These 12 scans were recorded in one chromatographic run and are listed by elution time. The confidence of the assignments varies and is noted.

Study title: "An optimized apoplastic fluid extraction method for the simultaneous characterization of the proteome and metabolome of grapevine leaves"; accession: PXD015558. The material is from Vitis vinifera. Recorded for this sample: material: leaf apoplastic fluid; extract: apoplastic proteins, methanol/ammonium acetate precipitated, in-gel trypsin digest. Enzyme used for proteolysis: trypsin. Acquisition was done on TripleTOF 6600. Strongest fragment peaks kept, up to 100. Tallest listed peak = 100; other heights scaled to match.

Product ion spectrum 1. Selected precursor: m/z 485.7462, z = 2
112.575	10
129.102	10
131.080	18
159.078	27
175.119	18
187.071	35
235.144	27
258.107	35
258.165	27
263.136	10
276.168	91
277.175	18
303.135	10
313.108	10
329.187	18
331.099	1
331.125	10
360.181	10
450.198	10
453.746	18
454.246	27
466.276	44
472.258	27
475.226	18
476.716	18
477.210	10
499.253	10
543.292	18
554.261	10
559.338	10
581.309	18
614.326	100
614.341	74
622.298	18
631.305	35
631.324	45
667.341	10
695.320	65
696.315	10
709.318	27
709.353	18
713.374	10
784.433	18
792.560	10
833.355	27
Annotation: y1+ 175.12 | y4+ 472.26 | y5+ 543.29 | y6+ 614.33 | y8+ 784.43 | b2+ 187.07 | b3+ 258.11 | b6+ 499.25 | b8+ 667.34 | y4-H2O+ 454.25 | a2+ 159.08
Likeliest peptide: GEAVAAAPER
Probability correct: 90%

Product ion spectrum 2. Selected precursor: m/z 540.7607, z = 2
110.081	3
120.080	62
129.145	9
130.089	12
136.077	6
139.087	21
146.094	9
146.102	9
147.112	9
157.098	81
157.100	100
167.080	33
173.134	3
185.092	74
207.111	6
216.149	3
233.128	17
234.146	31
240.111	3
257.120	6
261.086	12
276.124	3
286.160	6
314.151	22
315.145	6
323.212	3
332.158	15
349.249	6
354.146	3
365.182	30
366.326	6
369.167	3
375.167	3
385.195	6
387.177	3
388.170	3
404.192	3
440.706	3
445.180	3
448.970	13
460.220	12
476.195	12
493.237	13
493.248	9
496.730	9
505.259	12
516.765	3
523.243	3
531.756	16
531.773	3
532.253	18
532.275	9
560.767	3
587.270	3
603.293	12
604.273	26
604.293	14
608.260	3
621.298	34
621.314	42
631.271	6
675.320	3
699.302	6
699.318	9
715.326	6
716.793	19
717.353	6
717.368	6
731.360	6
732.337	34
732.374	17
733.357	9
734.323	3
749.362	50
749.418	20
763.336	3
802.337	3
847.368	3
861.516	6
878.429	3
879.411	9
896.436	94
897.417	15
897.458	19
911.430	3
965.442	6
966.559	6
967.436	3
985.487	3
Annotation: y1+ 147.11 | y2+ 234.15 | y3+ 365.18 | y4+ 493.25 | y5+ 621.30 | y6+ 749.36 | y7+ 896.44 | b2+ 185.09 | b3+ 332.16 | b4+ 460.22 | b7+ 847.37 | y1-NH3+ 130.09 | y5-H2O+ 603.29 | y5-NH3+ 604.27 | y6-H2O+ 731.36 | y6-NH3+ 732.34 | y7-H2O+ 878.43 | y7-NH3+ 879.41 | y8-H2O+ 965.44 | b2-H2O+ 167.08 | b3-H2O+ 314.15 | b6-NH3+ 699.30 | a2+ 157.10 | prec-H2O++ 531.76 | prec-NH3++ 532.25 | int. QQ 257.12 | int. QQM 388.17 | int. FQQ 404.19 | immonium F 120.08
Likeliest peptide: [+26.0157]-ASFQQQMSK
Probability correct: 85%

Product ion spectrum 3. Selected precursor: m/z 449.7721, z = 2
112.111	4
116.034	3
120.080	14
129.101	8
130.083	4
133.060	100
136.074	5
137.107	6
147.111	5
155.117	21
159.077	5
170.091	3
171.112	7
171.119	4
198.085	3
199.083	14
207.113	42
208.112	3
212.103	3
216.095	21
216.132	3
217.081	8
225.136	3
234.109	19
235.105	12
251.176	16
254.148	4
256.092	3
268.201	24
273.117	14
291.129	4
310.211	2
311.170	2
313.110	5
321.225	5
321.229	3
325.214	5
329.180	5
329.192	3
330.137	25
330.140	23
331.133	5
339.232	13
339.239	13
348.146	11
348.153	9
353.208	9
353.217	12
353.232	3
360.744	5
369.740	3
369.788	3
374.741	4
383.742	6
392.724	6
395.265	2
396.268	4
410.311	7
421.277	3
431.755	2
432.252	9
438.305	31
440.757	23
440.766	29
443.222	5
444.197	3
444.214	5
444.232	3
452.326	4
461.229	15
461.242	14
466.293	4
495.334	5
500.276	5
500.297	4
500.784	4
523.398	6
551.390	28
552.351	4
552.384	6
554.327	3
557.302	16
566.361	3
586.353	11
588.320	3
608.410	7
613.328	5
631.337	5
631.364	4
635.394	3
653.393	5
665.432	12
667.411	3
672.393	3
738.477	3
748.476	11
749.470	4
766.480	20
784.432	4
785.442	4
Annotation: y1+ 133.06 | y2+ 234.11 | y3+ 291.13 | y4+ 348.15 | y5+ 461.23 | y7+ 631.34 | b2+ 268.20 | b3+ 339.24 | b4+ 438.31 | b5+ 551.39 | b6+ 608.41 | b7+ 665.43 | b8+ 766.48 | b8++ 383.74 | y1-NH3+ 116.03 | y2-H2O+ 216.10 | y2-NH3+ 217.08 | y3-H2O+ 273.12 | y4-H2O+ 330.14 | y5-H2O+ 443.22 | y5-NH3+ 444.21 | y7-H2O+ 613.33 | b2-NH3+ 251.18 | b3-H2O+ 321.23 | b4-NH3+ 421.28 | b8-H2O+ 748.48 | b8-H2O++ 374.74 | a1+ 112.11 | a4+ 410.31 | a5+ 523.40 | a8+ 738.48 | prec-H2O++ 440.77 | int. GT 159.08 | int. AV 171.11 | int. LGGT 329.18 | y5-H2O+ iso1 444.23 | b5+ iso1 552.38 | b8-H2O+ iso1 749.47
Likeliest peptide: [+26.0157]-LKAVLGGTN
Probability correct: 80%

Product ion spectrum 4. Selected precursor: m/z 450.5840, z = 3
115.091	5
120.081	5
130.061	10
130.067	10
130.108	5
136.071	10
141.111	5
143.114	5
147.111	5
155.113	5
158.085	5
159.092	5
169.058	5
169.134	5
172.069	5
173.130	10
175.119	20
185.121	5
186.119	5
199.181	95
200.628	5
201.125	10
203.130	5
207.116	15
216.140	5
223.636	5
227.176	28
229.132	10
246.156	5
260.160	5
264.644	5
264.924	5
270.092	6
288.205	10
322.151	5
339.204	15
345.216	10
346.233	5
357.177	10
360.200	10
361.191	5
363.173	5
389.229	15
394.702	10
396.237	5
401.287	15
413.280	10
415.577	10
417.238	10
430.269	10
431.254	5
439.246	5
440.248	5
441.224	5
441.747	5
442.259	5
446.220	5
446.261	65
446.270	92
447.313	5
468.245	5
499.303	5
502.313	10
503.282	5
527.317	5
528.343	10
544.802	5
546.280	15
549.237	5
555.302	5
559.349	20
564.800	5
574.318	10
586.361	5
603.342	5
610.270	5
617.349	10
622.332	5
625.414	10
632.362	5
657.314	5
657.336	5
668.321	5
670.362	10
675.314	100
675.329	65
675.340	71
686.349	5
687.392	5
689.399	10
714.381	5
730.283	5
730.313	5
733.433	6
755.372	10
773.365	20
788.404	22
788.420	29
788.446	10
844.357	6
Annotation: y1+ 175.12 | y2+ 246.16 | y3+ 345.22 | y4+ 446.27 | y4++ 223.64 | y5+ 559.35 | y7+ 733.43 | b3+ 389.23 | b4+ 502.31 | b5+ 617.35 | b9++ 503.28 | y2-NH3+ 229.13 | y10-NH3++ 546.28 | b6-H2O+ 686.35 | b7-H2O+ 773.37 | a1+ 143.11 | immonium F 120.08
Likeliest peptide: [+42.0106]-KAFIDSSITVAR
Probability correct: 65%
Also possible: K[+42.0106]AFIDSSITVAR (confidence 10%)

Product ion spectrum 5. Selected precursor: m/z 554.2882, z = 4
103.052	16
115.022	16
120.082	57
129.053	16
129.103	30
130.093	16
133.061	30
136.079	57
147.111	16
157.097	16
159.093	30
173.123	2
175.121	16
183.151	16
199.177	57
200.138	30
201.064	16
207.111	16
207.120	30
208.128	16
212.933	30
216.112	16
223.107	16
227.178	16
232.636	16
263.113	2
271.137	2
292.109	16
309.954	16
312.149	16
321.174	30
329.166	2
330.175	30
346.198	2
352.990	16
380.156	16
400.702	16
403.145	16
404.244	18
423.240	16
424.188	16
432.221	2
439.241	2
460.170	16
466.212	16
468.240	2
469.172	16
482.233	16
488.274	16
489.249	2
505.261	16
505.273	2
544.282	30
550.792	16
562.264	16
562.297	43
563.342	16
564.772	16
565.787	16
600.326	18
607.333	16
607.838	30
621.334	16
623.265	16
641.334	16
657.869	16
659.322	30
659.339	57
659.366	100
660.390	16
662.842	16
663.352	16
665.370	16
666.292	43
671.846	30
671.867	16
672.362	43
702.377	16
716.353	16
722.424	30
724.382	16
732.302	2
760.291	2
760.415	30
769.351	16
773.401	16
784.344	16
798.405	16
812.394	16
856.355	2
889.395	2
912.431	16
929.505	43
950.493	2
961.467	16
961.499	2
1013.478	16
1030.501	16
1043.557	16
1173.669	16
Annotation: y1+ 175.12 | y5+ 505.27 | y6+ 562.30 | y7+ 659.34 | y7++ 330.18 | y8+ 773.40 | y12+ 1173.67 | b9++ 564.77 | b10++ 621.33 | b11++ 671.85 | y6-H2O+ 544.28 | y7-H2O+ 641.33 | y7-H2O++ 321.17 | b11-H2O++ 662.84 | b11-NH3++ 663.35 | immonium W 159.09
Likeliest peptide: [+42.0106]-RLDRGQSWSLTVNPGTTGAR
Probability correct: 30%

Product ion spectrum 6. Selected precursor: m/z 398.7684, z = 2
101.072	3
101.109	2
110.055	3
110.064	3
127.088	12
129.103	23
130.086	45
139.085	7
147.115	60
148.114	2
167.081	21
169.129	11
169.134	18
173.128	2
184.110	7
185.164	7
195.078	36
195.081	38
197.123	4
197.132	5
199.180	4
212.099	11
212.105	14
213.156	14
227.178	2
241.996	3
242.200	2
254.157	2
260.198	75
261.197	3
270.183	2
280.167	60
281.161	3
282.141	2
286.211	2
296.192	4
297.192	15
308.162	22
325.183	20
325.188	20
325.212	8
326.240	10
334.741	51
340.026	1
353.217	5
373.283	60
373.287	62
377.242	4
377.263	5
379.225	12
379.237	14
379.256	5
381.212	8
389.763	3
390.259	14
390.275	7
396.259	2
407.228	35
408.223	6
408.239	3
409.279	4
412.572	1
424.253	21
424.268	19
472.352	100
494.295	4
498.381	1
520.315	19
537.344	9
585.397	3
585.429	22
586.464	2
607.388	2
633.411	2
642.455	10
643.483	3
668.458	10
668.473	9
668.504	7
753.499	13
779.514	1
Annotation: y1+ 147.12 | y2+ 260.20 | y3+ 373.28 | y4+ 472.35 | y5+ 585.43 | y6+ 642.46 | b2+ 212.11 | b3+ 325.19 | b4+ 424.25 | b5+ 537.34 | y1-H2O+ 129.10 | y1-NH3+ 130.09 | b2-NH3+ 195.08 | b3-NH3+ 308.16 | b4-NH3+ 407.23 | b5-NH3+ 520.32 | b6-NH3+ 633.41 | a1+ 127.09 | a2+ 184.11 | a3+ 297.19 | a4+ 396.26 | prec-H2O++ 389.76 | prec-NH3++ 390.26 | int. IV-CO 185.16 | int. LL-CO 199.18 | int. IV 213.16 | int. LL 227.18 | int. GIV 270.18 | int. IVL 326.24 | immonium Q 101.07 | immonium K 101.11 | y2+ iso1 261.20 | b4-NH3+ iso1 408.24
Likeliest peptide: [+26.0157]-QGIVLLK
Probability correct: 75%

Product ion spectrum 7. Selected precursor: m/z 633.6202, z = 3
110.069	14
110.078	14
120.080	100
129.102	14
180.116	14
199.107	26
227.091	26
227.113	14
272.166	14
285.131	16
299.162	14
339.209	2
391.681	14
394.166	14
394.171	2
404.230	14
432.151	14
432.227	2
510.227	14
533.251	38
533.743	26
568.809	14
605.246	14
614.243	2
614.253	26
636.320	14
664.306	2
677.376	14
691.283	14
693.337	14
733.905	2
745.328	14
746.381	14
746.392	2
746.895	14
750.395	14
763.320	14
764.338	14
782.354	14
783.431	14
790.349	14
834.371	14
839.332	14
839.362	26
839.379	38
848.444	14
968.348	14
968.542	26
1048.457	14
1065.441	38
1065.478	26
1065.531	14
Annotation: y3+ 394.17 | y5+ 614.25 | y7+ 782.35 | y7++ 391.68 | y8+ 839.38 | y10+ 1065.48 | y10++ 533.25 | b7+ 763.32 | b8+ 834.37 | y1-H2O+ 129.10 | y7-H2O+ 764.34 | y10-NH3+ 1048.46 | b7-H2O+ 745.33 | int. C[+57.0215]VGD 432.15 | immonium F 120.08
Likeliest peptide: FC[+57.0215]VGDLAAPEGPAGYSC[+57.0215]K
Probability correct: 80%

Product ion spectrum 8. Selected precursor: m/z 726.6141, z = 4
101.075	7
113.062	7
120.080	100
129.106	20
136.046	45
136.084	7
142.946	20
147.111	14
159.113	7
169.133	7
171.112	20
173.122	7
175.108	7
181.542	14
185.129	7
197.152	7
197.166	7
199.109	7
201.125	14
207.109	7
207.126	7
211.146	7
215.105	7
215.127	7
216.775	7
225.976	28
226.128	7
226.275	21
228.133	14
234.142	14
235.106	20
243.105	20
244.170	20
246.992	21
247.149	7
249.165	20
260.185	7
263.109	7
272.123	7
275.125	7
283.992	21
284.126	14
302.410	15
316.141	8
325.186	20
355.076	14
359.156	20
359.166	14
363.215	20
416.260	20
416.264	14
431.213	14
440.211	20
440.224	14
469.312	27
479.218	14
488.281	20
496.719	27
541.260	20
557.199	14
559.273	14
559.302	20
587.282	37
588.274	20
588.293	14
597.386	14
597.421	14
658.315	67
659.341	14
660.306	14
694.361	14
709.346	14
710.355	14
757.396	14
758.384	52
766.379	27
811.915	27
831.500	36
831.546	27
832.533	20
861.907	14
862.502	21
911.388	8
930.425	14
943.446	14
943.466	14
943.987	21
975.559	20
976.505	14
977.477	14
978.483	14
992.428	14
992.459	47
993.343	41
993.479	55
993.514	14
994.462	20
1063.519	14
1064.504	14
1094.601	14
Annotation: y1+ 147.11 | y2+ 244.17 | y4+ 469.31 | y5+ 597.42 | y7+ 831.50 | y7++ 416.26 | y11++ 694.36 | y13+++ 541.26 | y14++ 861.91 | y15++ 943.47 | y17++ 1064.50 | b4+ 359.16 | b6-H2O+ 587.28 | b8-H2O+ 757.40 | int. PHK 363.22 | int. YMFD 557.20 | immonium F 120.08 | b6-H2O+ iso1 588.29
Likeliest peptide: GSVDFVGINQYTSFYMFDPHKPKPK via the M+1 peak
Probability correct: 90%

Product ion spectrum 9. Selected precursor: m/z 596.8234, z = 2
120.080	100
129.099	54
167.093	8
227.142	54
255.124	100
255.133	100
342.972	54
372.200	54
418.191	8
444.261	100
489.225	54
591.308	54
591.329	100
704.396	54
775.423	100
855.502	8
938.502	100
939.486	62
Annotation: y4+ 444.26 | y5+ 591.33 | y6+ 704.40 | y7+ 775.42 | y8+ 938.50 | b2+ 255.13 | b3+ 418.19 | b4+ 489.23 | a2+ 227.14 | immonium F 120.08
Likeliest peptide: [+26.0157]-LDYALFTAPR
Probability correct: 90%

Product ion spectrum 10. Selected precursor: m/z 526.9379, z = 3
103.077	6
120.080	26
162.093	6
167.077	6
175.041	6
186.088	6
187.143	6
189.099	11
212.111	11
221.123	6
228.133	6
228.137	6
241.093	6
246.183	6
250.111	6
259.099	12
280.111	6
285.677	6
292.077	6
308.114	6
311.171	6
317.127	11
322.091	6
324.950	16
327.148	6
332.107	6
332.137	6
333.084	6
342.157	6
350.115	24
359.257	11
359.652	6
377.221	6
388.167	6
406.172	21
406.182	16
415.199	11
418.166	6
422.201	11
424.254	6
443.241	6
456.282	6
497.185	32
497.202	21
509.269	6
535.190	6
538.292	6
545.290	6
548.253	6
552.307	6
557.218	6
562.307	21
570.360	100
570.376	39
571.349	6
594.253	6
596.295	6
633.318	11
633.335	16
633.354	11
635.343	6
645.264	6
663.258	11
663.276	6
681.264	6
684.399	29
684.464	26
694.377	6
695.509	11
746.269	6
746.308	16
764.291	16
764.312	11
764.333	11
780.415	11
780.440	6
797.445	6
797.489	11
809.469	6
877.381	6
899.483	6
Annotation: y2+ 246.18 | y3+ 359.26 | y5+ 570.36 | y5++ 285.68 | y6+ 684.40 | y7+ 797.49 | b2+ 350.12 | b3+ 497.19 | b4+ 594.25 | b5+ 681.26 | y4-NH3+ 456.28 | y7-NH3+ 780.44 | b2-H2O+ 332.11 | b5-H2O+ 663.26 | b6-H2O+ 764.31 | b7-H2O+ 877.38 | a1+ 162.09 | int. PNLV 424.25 | immonium F 120.08
Likeliest peptide: [+42.0106]-FC[+57.0215]FPSTLNPNLVK
Probability correct: 85%

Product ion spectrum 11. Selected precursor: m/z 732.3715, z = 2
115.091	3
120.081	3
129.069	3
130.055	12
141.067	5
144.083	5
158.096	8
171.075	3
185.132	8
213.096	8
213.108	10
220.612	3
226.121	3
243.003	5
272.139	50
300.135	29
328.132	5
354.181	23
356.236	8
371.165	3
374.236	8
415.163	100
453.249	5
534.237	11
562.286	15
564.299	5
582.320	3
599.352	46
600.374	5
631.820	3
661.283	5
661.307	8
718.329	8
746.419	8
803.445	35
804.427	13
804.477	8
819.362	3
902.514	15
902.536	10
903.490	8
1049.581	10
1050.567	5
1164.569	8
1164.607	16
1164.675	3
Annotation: y3+ 374.24 | y5+ 599.35 | y6+ 746.42 | y7+ 803.45 | y8+ 902.51 | y9+ 1049.58 | y10+ 1164.61 | b2+ 300.14 | b3+ 415.16 | b5+ 661.31 | b6+ 718.33 | y3-H2O+ 356.24 | y5-NH3+ 582.32 | a2+ 272.14 | int. PQ 226.12 | int. PQQ 354.18 | int. PQQV 453.25 | immonium F 120.08 | y9+ iso1 1050.57
Likeliest peptide: [+26.0157]-SWDFVGFPQQVK
Probability correct: 85%

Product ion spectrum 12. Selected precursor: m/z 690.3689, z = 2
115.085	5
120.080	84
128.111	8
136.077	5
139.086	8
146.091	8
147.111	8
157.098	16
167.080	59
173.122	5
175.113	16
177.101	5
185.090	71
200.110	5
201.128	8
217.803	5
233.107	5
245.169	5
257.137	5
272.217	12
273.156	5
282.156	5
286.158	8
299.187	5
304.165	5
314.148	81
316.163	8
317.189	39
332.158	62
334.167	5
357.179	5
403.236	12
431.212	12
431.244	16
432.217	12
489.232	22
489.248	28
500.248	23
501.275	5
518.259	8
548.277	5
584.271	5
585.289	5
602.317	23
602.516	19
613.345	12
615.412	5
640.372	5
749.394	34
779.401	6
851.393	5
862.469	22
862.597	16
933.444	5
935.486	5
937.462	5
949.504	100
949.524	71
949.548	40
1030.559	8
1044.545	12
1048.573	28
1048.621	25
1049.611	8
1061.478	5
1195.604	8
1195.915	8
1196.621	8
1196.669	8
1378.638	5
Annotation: y1+ 175.11 | y3+ 317.19 | y4+ 432.22 | y5+ 489.25 | y6+ 602.32 | y7+ 749.39 | y8+ 862.47 | y9+ 949.50 | y10+ 1048.57 | y11+ 1195.60 | b2+ 185.09 | b3+ 332.16 | b4+ 431.21 | b5+ 518.26 | y6-NH3+ 585.29 | y10-H2O+ 1030.56 | b2-H2O+ 167.08 | b3-H2O+ 314.15 | b5-H2O+ 500.25 | b6-H2O+ 613.35 | a2+ 157.10 | a3+ 304.17 | a4+ 403.24 | int. LGDA 357.18 | immonium F 120.08 | y11+ iso1 1196.62
Likeliest peptide: [+26.0157]-ASFVSLFLGDAAR
Probability correct: 90%